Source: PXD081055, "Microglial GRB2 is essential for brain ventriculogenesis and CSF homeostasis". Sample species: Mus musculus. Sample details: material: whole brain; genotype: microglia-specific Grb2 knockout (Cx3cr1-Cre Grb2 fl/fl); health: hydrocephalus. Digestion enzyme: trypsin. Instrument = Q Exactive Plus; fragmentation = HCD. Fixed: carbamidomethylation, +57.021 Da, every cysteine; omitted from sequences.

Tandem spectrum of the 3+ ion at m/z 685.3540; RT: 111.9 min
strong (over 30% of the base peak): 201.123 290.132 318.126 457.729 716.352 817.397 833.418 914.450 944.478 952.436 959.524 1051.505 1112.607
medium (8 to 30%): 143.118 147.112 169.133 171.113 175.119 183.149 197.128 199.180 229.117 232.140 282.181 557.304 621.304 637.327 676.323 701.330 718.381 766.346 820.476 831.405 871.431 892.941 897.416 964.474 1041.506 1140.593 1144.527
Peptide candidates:
#1 GIVNGAAPELPVPTGGPMAGAR with a sodium ion in place of a proton (+21.982 Da) (unlocalised) (low, 40%)
#2 something else (low, 60%)
Precursor neutral mass: 2053.040 Da
Labelled peaks: [(175.119, "y1+"), (716.352, "y8+"), (817.397, "y9+"), (914.450, "y10+"), (457.729, "y10++"), (892.941, "y19++"), (171.113, "b2+"), (831.405, "b9+"), (944.478, "b10+"), (1140.593, "b12+"), (897.416, "y10-NH3+"), (143.118, "a2+"), (1112.607, "a12+")]